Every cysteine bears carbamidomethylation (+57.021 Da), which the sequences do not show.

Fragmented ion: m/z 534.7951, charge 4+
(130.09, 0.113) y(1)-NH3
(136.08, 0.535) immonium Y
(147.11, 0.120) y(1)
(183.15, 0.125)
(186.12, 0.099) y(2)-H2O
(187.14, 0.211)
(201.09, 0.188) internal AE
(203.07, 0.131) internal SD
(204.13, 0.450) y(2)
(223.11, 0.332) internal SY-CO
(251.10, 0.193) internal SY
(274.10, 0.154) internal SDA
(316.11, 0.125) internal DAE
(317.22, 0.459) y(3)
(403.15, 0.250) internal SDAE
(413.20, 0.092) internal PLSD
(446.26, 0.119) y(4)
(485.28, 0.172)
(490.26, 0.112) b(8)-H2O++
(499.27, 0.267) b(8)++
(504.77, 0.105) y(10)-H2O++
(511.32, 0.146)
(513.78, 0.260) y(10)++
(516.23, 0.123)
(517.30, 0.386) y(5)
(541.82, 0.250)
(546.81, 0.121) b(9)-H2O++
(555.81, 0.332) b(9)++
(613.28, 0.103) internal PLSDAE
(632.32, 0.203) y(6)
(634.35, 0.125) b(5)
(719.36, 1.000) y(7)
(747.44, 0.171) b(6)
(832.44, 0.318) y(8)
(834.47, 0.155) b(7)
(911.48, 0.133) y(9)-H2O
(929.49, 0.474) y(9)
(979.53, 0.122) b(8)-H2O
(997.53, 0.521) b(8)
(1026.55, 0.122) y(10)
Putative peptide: KKFETLSYLPPLSDAELGK (prob. 99%)
Modified residues: none
Calculated mass: 2135.1514 Da
Mass error: -0.1 ppm
Intensity explained: 89%
Cleavages seen: 14 of 18
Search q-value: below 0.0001
Protein: Ribulose bisphosphate carboxylase small subunit, chloroplastic (RBCS, A0A151T097)
Protein positions: 65-83
Organism: Cajanus cajan
Stretches of unproven order: K1-T5

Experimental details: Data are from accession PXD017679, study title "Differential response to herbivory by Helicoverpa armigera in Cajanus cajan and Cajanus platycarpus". The sample analysed here came from Cajanus cajan. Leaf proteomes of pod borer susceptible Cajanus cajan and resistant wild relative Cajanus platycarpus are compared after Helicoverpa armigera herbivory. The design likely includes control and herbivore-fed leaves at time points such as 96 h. Experimental condition: material: leaf. Proteolytic enzyme: trypsin. The mass spectrometer was Q Exactive HF.